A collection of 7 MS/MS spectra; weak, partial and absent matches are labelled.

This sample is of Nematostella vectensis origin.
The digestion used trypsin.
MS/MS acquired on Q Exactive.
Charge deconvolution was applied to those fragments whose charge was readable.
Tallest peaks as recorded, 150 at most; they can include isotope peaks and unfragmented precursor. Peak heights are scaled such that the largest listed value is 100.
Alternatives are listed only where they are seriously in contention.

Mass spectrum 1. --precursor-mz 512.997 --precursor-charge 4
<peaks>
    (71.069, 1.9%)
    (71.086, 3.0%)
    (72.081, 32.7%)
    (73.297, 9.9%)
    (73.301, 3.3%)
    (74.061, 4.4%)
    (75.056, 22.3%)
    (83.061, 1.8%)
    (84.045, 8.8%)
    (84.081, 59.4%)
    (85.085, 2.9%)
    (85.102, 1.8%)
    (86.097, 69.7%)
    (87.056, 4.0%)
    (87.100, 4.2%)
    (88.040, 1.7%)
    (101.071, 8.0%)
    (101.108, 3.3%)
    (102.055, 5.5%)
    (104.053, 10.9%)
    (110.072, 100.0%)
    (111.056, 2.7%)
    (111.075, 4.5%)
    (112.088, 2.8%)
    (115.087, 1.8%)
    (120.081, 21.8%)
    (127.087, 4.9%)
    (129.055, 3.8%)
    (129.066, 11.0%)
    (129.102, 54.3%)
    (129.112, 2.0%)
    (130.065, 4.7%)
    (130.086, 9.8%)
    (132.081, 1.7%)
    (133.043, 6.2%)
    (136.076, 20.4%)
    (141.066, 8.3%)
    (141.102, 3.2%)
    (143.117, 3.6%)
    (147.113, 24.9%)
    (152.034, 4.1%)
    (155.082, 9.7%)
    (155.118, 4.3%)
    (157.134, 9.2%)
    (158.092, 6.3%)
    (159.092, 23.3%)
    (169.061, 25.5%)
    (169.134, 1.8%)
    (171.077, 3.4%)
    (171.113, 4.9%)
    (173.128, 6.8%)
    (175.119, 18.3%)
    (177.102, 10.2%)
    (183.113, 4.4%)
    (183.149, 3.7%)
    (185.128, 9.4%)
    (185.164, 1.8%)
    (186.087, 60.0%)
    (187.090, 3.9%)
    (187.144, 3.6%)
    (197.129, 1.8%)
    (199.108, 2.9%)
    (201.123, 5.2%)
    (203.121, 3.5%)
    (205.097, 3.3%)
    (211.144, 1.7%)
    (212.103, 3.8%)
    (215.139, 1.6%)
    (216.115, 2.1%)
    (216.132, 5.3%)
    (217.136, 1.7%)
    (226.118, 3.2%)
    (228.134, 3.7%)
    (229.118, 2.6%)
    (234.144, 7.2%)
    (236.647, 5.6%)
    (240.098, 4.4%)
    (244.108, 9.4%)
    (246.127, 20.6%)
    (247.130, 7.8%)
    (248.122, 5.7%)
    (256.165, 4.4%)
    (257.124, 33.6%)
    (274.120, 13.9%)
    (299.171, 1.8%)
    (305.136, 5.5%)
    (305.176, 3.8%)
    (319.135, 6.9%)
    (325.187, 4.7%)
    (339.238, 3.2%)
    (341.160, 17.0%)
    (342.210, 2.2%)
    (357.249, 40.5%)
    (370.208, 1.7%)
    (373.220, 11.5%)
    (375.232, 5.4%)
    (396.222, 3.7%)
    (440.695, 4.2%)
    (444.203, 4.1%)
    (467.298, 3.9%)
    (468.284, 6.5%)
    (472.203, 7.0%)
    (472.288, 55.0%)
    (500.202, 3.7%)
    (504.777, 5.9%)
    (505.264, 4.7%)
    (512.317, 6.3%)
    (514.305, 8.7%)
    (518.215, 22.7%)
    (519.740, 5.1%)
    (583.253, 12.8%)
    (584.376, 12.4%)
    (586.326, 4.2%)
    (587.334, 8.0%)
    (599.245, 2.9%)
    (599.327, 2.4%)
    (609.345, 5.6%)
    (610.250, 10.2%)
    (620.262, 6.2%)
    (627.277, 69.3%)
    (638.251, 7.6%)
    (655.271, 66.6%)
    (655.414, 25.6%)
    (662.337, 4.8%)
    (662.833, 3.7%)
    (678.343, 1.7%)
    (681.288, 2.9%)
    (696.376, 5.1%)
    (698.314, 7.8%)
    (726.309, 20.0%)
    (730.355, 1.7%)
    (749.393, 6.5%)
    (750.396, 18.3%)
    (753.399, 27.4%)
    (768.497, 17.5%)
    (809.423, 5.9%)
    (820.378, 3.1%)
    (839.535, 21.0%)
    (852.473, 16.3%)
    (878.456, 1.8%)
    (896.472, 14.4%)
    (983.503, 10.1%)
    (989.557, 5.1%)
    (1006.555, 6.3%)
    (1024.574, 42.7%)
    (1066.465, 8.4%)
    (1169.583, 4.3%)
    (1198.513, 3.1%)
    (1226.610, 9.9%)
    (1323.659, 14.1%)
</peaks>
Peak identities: imm. V = 72.081 | imm. T = 74.061 | imm. L/I = 86.097 | imm. L/I 13C = 87.100 | imm. M = 104.053 | imm. H = 110.072 | imm. H 13C = 111.075 | imm. R-NH3 = 112.088 | imm. R = 129.112 | imm. C(cam) = 133.043 | y1-NH3 = 158.092 | imm. W = 159.092 | y1 = 175.119 | int APG = 226.118 | y4-NH3^2+ = 228.134 | y4^2+ = 236.647 | y5^2+ = 305.176 | b5-H2O^2+ = 319.135 | int PGW = 341.160 | y3 = 375.232 | b8^2+ = 440.695 | int PGWM = 472.203 | y4 = 472.288 | b4-H2O = 500.202 | b4 = 518.215 | y5 = 609.345 | a5 = 627.277 | b5-NH3 = 638.251 | b5 = 655.271 | y12^2+ = 662.337 | y12^2+ 13C = 662.833 | y6 = 696.376 | a6 = 698.314 | b6 = 726.309 | y7 = 753.399 | y8 = 852.473 | y9 = 983.503 | b9 = 1066.465 | y10 = 1169.583 | y11 = 1226.610 | y12 = 1323.659
Potential peptides:
- (carb)-RC(cam)GTHAPGWMVGSHPSLR (0.80)

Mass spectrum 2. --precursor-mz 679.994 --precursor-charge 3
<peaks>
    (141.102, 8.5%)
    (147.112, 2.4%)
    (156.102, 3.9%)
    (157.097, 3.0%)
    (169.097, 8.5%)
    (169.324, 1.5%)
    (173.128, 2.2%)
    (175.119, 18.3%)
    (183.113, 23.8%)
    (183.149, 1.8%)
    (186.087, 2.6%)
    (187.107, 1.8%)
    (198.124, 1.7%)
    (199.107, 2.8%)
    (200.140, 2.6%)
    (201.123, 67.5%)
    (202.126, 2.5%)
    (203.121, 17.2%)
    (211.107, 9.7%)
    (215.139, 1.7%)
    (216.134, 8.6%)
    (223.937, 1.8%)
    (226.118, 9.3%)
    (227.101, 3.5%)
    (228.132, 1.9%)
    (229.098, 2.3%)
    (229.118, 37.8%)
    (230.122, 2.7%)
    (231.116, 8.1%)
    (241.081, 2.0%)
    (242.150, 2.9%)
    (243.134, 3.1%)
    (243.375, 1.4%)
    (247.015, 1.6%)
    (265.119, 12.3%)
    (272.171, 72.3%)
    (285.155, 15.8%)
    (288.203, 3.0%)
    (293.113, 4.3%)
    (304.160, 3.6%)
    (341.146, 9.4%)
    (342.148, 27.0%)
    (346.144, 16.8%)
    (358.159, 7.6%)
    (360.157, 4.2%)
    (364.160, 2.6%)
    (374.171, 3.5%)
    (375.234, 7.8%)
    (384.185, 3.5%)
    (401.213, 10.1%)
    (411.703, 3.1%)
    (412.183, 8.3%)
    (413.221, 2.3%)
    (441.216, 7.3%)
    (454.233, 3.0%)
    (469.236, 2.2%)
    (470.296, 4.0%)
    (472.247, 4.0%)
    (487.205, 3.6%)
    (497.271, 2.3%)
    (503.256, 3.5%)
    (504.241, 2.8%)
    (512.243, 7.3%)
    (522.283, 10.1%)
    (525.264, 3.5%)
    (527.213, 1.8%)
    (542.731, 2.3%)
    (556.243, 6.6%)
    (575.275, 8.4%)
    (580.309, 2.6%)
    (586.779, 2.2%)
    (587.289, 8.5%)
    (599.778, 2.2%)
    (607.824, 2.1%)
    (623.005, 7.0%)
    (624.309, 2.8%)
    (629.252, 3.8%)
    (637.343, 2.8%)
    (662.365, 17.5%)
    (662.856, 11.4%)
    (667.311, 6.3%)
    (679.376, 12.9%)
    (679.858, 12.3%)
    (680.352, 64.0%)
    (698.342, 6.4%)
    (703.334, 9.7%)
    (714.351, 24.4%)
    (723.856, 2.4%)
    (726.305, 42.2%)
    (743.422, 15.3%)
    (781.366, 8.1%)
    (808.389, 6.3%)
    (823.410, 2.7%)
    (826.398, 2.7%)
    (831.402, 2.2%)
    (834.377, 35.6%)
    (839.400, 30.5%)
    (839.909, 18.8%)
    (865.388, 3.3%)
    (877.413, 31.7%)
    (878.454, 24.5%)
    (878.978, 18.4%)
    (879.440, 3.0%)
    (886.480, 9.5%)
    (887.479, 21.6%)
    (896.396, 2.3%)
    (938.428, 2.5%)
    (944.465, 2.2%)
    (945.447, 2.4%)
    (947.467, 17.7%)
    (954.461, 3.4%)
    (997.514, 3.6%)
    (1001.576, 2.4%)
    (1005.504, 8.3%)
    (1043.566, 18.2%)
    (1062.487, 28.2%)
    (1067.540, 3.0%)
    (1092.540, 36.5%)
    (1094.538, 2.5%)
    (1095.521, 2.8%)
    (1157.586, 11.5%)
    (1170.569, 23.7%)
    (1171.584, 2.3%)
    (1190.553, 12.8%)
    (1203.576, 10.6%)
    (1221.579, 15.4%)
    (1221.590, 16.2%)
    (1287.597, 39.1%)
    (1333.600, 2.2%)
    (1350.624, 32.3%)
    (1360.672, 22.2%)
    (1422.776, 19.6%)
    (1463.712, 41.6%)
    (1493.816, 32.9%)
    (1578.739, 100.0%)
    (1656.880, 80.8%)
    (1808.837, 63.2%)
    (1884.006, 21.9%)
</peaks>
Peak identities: y1 = 175.119 | int NA = 186.087 | int SK-H2O = 198.124 | int EP-CO = 199.107 | a2 = 201.123 | a2 13C = 202.126 | int VM-CO = 203.121 | b2-H2O = 211.107 | int LE-CO = 215.139 | int SK = 216.134 | int EP = 227.101 | b2 = 229.118 | b2 13C = 230.122 | int VM = 231.116 | int LE = 243.134 | y2 = 272.171 | b3-H2O = 342.148 | int MVD = 346.144 | int DLE = 358.159 | b3 = 360.157 | y3-NH3 = 384.185 | y3 = 401.213 | int NAEP = 412.183 | b4-H2O = 441.216 | y4-H2O = 454.233 | y4 = 472.247 | int DLEE = 487.205 | y8^2+ = 503.256 | b5-H2O = 556.243 | y11-NH3^2+ = 667.311 | y6 = 714.351 | y12-NH3^2+ = 723.856 | y13-NH3^2+ = 781.366 | y14^2+ = 839.400 | y14^2+ 13C = 839.909 | y7 = 877.413 | y15-NH3^2+ = 896.396 | y16-H2O^2+ = 945.447 | y16^2+ = 954.461 | y8 = 1005.504 | y9 = 1092.540 | y10-H2O = 1203.576 | y10 = 1221.590 | y11-NH3 = 1333.600 | y11 = 1350.624 | y12 = 1463.712 | y13 = 1578.739 | y15 = 1808.837
Potential peptides:
- EVMVDLEESKYQNAEPR as its M+1 isotope (0.99)
Calculated monoisotopic mass: 2035.9521 Da

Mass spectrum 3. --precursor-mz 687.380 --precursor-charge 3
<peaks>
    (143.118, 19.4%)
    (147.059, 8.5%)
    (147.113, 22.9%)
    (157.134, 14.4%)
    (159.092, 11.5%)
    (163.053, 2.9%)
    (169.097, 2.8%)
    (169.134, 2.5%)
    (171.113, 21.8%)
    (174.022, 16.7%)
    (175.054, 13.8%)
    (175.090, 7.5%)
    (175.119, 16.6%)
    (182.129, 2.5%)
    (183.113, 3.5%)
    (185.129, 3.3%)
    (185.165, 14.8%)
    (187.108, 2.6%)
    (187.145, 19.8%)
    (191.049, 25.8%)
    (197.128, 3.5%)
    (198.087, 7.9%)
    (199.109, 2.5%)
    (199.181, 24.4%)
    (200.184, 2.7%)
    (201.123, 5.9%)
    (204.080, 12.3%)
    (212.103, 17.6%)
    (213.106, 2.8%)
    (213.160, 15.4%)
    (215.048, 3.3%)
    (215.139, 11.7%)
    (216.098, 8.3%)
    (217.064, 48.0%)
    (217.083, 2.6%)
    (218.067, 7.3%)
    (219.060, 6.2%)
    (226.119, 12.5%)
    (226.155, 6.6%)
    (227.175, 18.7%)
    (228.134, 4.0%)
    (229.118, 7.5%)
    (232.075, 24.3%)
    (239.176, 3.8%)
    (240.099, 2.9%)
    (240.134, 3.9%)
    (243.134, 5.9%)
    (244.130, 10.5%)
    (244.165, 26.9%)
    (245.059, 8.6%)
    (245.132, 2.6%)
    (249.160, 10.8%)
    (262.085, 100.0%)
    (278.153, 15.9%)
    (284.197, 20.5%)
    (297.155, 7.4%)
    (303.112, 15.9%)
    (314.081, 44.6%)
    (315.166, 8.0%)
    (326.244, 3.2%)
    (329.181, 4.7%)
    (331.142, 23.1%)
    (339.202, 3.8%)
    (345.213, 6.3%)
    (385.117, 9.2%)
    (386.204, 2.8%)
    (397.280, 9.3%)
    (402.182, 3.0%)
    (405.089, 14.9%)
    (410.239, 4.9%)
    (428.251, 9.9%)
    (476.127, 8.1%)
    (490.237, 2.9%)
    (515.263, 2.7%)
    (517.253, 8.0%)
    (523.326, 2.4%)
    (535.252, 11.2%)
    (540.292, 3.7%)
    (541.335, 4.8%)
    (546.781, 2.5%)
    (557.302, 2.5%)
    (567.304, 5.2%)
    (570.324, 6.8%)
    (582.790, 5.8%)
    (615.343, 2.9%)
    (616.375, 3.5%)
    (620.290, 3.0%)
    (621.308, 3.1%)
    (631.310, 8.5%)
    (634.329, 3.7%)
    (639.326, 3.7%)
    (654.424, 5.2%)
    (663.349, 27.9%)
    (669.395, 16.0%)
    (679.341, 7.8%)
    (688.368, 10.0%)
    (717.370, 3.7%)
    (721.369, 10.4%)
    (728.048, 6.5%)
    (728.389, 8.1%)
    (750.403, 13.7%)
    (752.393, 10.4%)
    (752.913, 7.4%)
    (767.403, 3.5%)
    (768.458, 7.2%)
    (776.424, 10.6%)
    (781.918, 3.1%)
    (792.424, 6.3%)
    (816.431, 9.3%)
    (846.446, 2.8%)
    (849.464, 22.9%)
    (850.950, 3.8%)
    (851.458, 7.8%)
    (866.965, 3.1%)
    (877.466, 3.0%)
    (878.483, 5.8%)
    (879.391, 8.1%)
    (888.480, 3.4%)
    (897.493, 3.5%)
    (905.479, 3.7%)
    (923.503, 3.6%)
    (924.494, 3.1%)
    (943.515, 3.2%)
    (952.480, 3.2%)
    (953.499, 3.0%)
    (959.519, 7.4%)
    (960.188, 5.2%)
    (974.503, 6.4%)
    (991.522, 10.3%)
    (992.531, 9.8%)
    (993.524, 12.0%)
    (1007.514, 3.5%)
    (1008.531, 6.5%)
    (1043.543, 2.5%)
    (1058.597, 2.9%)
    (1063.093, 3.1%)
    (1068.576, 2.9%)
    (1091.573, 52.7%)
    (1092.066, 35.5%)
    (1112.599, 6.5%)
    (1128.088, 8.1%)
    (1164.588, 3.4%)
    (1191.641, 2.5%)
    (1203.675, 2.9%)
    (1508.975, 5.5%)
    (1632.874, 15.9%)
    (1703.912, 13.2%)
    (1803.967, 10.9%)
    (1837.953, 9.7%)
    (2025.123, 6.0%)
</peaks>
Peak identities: y1 = 147.113 | a2 = 199.181 | a2 13C = 200.184 | b2 = 227.175 | b3 = 284.197 | b5-H2O = 410.239 | b5 = 428.251 | b6-H2O = 523.326 | b6 = 541.335 | y14^2+ = 816.431 | y11-CH4SO = 1203.675
Potential peptides:
- ILGSGIHNSEVVQGM(ox)VFKK as its M+1 isotope (0.40)

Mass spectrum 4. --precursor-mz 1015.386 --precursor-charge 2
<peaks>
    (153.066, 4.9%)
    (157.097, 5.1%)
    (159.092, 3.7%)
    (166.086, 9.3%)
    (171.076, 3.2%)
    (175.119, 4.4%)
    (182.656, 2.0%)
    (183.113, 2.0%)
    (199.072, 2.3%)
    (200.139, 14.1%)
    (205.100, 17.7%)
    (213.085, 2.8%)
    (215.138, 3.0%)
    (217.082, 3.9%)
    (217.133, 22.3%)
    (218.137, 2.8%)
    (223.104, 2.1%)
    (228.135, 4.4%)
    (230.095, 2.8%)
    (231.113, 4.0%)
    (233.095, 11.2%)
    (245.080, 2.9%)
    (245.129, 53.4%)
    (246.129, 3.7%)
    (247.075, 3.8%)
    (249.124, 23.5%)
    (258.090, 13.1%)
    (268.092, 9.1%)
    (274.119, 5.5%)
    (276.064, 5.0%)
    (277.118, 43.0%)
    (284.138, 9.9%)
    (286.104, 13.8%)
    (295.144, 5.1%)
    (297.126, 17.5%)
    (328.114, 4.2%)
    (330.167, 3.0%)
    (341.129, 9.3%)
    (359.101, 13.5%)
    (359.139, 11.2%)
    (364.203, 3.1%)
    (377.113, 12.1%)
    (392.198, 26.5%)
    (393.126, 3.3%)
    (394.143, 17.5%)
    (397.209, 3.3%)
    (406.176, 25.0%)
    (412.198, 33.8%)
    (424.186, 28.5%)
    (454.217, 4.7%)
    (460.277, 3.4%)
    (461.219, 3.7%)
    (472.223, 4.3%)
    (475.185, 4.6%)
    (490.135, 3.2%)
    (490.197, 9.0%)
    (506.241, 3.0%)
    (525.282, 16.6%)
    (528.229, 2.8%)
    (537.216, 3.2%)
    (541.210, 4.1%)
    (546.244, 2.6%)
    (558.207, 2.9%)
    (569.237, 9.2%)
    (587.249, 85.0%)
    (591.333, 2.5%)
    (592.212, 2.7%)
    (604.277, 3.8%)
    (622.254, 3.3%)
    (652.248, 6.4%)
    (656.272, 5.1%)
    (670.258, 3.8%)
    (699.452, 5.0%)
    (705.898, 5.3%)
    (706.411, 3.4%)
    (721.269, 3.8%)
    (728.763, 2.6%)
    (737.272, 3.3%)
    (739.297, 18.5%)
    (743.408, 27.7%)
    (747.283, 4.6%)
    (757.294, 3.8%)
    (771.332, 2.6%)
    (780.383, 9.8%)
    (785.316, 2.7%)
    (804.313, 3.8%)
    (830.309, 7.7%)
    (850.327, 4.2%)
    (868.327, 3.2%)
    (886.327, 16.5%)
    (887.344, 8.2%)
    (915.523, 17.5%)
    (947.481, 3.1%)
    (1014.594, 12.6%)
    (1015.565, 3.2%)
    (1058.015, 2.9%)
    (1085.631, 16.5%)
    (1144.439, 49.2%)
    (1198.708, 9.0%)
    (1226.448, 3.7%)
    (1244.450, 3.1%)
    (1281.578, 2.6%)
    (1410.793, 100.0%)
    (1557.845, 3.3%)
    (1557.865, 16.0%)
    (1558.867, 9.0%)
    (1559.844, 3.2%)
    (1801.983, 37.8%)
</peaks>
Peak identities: y1 = 166.086 | a2 = 249.124 | b2 = 277.118 | y2 = 297.126 | int TLD = 330.167 | int PC(cam)T-H2O = 341.129 | int DC(cam)T-H2O = 359.101 | int PC(cam)T = 359.139 | int DC(cam)T = 377.113 | int C(cam)TM = 393.126 | int FMD = 394.143 | b3-H2O = 406.176 | b3 = 424.186 | int PC(cam)TL = 472.223 | int C(cam)TLD = 490.197 | b4-H2O = 537.216 | int FFMD = 541.210 | y4 = 558.207 | int PC(cam)TLD = 587.249 | b5-H2O = 652.248 | b5 = 670.258 | int PC(cam)TLDC(cam) = 747.283 | b6 = 757.294 | b7-H2O = 868.327 | b7 = 886.327 | y9 = 1144.439 | b10-H2O = 1226.448 | b10 = 1244.450
Potential peptides:
- EFFMDSEPC(cam)TLDC(cam)TMF (0.99)
Calculated monoisotopic mass: 2028.7614 Da

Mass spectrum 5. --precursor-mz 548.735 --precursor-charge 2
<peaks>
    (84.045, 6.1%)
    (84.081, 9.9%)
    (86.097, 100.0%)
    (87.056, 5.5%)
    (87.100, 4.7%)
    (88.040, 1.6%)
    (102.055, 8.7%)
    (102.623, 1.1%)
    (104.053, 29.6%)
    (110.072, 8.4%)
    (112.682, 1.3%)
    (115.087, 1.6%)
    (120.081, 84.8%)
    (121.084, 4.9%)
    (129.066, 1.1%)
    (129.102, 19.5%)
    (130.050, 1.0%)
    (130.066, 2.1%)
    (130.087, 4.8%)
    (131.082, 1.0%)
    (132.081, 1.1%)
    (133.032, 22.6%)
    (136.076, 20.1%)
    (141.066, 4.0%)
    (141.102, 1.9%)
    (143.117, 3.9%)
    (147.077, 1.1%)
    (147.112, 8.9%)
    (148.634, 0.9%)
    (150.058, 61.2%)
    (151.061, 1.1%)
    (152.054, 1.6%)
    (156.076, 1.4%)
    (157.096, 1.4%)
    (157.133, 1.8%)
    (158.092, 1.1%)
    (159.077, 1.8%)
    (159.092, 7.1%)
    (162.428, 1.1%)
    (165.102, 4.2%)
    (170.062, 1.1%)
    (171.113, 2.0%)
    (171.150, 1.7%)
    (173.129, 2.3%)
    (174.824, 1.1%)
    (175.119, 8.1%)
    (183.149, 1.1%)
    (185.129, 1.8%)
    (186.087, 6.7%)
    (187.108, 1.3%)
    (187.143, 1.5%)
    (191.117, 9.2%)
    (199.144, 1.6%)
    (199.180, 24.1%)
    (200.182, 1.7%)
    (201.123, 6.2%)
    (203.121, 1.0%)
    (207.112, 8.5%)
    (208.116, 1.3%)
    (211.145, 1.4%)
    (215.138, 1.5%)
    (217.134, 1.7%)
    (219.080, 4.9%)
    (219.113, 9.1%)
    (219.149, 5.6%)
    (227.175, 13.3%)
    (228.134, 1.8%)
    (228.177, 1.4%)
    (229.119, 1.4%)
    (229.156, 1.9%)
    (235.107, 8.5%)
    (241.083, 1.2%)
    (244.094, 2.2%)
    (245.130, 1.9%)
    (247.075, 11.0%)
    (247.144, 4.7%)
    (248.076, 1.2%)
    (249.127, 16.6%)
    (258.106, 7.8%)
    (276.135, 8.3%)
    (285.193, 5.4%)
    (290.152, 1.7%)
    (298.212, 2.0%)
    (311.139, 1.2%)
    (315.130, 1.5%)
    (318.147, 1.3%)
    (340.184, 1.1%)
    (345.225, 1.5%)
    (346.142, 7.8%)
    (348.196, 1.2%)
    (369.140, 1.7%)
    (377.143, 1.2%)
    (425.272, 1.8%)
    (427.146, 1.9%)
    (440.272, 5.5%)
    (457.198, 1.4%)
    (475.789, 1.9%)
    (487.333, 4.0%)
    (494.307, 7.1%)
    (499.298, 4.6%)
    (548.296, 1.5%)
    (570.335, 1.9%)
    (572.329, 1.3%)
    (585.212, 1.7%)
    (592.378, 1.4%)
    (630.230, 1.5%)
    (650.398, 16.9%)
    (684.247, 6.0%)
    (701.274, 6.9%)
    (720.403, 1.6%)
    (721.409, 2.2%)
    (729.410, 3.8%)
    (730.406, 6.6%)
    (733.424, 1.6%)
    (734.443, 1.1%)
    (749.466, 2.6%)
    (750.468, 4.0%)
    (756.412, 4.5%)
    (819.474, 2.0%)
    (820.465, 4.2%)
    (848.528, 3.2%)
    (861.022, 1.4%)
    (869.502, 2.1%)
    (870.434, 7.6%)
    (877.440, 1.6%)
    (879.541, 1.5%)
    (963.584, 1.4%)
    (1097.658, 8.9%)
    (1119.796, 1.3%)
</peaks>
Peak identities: imm. E-H2O = 84.045 | imm. N = 87.056 | imm. D = 88.040 | imm. E = 102.055 | imm. M = 104.053 | imm. F = 120.081 | imm. F 13C = 121.084 | y1 = 150.058 | y1 13C = 151.061 | a2 = 158.092 | b2 = 186.087 | y2 = 249.127 | int DAA = 258.106 | int AAF = 290.152 | b3 = 315.130 | b4-NH3 = 427.146 | b6 = 630.230 | b7-NH3 = 684.247 | b7 = 701.274
Potential peptides:
- ANEEDAAFVM (0.99)
Calculated monoisotopic mass: 1095.4543 Da

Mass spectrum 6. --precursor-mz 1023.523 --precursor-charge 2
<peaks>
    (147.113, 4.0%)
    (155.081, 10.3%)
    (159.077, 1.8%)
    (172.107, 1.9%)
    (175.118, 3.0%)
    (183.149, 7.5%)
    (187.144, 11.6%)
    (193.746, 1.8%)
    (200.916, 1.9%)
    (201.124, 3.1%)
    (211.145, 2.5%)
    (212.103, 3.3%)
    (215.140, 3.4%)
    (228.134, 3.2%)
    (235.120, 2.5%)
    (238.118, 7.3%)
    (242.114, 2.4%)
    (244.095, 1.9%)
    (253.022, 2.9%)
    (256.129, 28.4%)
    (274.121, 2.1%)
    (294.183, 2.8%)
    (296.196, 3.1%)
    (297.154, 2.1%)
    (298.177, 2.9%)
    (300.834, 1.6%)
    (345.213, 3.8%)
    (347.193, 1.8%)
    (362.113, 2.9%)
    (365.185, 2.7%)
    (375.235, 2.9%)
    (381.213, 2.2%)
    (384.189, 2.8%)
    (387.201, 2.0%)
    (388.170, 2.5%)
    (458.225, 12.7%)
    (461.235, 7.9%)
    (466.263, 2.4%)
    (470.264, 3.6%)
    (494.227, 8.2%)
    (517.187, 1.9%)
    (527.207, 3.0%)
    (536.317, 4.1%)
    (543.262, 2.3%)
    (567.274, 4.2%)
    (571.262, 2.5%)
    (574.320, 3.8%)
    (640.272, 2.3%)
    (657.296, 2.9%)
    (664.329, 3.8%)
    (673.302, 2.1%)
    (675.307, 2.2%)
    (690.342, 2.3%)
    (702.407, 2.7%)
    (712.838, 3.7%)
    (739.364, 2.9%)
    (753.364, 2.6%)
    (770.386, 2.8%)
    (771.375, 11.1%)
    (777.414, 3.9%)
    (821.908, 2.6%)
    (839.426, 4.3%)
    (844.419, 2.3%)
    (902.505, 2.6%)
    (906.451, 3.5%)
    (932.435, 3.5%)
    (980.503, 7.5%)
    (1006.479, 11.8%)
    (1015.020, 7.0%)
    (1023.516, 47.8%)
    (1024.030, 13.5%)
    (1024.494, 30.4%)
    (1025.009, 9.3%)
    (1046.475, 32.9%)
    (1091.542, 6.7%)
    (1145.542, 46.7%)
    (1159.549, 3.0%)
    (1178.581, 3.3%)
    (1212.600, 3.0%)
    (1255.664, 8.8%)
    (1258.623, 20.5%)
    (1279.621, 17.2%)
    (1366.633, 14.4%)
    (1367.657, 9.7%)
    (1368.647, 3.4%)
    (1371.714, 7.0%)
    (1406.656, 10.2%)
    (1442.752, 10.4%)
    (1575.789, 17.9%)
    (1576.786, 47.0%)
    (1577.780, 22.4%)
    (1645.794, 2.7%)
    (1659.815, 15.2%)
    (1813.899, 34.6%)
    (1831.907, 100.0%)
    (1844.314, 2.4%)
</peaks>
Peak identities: y1 = 147.113 | b2 = 201.124 | b3-H2O = 296.196 | y3 = 347.193 | int SNC(cam) = 362.113 | y4 = 461.235 | y5 = 574.320 | b6-H2O = 657.296 | b6 = 675.307 | b7-H2O = 770.386 | b7-NH3 = 771.375 | y8 = 932.435 | prec^2+ = 1023.516 | y9 = 1046.475 | y10 = 1145.542 | y11 = 1258.623 | y12 = 1371.714 | y14 = 1645.794
Potential peptides:
- LSLSNC(cam)LIVNENDLNAEK (0.90)
Calculated monoisotopic mass: 2045.0099 Da

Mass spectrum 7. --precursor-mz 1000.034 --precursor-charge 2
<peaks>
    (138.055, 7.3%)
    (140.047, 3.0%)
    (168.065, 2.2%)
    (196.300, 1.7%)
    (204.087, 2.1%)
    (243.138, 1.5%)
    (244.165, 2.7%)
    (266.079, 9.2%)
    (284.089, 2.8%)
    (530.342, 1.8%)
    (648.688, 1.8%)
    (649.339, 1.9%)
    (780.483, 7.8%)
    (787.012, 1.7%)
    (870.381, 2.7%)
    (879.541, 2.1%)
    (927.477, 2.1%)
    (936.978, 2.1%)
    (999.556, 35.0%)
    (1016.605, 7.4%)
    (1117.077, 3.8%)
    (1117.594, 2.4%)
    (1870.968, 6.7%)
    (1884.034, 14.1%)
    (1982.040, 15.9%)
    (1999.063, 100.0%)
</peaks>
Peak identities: y5 = 530.342 | y7 = 780.483 | b8 = 870.381 | y8 = 879.541 | y9 = 1016.605 | y17 = 1884.034 | prec = 1999.063
Potential peptides:
- N(deam)GGQEVFHLHVHILGGRK (0.85)
Calculated monoisotopic mass: 1998.0548 Da